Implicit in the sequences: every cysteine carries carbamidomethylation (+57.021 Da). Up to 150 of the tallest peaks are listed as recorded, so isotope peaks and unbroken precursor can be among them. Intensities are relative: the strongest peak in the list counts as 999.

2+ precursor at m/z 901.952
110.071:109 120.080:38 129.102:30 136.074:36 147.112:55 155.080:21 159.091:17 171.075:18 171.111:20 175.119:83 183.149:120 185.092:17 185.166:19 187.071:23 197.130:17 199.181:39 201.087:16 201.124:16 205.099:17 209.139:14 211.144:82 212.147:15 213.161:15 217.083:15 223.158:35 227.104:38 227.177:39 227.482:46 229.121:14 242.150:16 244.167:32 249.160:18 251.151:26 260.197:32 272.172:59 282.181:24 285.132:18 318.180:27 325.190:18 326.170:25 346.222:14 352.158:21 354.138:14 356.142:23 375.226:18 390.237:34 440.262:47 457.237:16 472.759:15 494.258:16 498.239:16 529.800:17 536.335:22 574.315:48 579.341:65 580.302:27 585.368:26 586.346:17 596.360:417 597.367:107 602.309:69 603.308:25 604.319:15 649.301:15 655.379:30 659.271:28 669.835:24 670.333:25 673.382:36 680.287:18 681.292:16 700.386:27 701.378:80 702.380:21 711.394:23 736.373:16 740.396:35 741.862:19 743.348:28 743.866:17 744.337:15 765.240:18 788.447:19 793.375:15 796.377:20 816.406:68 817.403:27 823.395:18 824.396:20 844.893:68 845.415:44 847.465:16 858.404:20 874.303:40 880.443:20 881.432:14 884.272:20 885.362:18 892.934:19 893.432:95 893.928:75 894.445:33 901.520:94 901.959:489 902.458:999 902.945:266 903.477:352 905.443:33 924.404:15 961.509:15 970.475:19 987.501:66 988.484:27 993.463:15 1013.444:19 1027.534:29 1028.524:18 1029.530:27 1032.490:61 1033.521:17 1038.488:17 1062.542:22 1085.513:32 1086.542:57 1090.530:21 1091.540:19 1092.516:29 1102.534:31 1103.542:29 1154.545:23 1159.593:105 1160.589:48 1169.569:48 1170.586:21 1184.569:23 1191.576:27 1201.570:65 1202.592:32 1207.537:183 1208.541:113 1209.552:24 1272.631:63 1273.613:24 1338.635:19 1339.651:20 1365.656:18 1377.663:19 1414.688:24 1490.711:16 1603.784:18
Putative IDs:
1. FGLFHVDFEDPARPR: 99%
Molecular formula: C84H119N23O22 | Monoisotopic mass: 1801.8900 Da | Bonds covered: 10 of 14 | Species: Bos taurus | Measured neutral mass: 1801.889 Da | Order taken from the database: F1-G2, F8-E9, P11-R13
Fragment annotation:
ion	m/z
y1	175.119
y2	272.172
y5	596.360
y6	711.394
y8	987.501
y8 2+	494.258
y9	1102.534
y11	1338.635
y11 2+	669.835
b2	205.099
b3	318.180
b5	602.309
b6	701.378
b7	816.406
b9	1092.516
b10	1207.537
y5-NH3	579.341
y7-NH3	823.395
y8-NH3	970.475
y9-NH3	1085.513
y10-NH3	1184.569
a5	574.315
a6	673.382
precursor-H2O 2+	892.934
precursor-NH3 2+	893.432
precursor 2+	901.959
Imm-H	110.071
Imm-F	120.080
y5 isotope	597.367
b5 isotope	603.308
y11 2+ isotope	670.333
b6 isotope	702.380
b7 isotope	817.403
precursor-NH3 2+ isotope	893.928
precursor 2+ isotope	902.458
y9 isotope	1103.542
b10 isotope	1208.541
b10 2nd isotope	1209.552

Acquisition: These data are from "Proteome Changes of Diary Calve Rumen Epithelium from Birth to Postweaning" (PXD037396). The sample was taken from Bos taurus. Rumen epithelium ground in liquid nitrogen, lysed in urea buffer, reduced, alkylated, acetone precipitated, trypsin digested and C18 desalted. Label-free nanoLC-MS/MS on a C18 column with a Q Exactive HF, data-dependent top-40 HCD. Conditions of this sample: strain: Holstein; material: rumen epithelium. Peptides were produced with trypsin as the protease. Spectra were acquired by HCD fragmentation; the instrument was Q Exactive HF.